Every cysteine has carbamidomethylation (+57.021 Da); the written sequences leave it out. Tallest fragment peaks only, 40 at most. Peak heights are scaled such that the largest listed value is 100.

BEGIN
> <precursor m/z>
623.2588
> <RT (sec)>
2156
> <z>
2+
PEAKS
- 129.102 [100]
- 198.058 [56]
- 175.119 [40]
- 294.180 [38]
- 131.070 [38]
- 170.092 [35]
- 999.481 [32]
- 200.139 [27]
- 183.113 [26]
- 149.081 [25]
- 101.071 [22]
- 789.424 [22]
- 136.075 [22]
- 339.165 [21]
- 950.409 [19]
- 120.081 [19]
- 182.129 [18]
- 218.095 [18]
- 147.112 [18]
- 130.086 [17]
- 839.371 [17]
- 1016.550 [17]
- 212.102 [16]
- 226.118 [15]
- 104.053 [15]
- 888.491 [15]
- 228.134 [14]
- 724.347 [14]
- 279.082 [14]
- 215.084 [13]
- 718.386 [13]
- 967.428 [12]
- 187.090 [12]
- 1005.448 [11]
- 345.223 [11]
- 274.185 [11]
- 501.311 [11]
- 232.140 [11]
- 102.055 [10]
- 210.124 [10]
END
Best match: M[+15.9949]MQDSVEDFK
Assignment confidence: low
Competing matches: MM[+15.9949]QDSVEDFK (low)
These differ only in where the modification sits.
Source protein: Keratin, type II cytoskeletal 4 (Krt4, P07744)
Ion assignments (best match): 147.112 y1 | 294.180 y2 | 724.347 y6 | 839.371 y7 | 967.428 y8 | 279.082 b2 | 129.102 y1-18 | 130.086 y1-17 | 950.409 y8-17 | 215.084 b2-64 | 101.071 immonium Q | 102.055 immonium E | 104.053 immonium M | 120.081 immonium F

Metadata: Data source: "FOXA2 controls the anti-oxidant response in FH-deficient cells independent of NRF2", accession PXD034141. The material is from Mus musculus. Sample conditions: strain: Fh1-/- clone 1 cell line; material: cells; genotype: Fh1 knockout; time: 48 hours culture; extract: RIME immunoprecipitation, on-bead tryptic digest. Digestion of the proteins employed trypsin. Instrument: Q Exactive HF, HCD.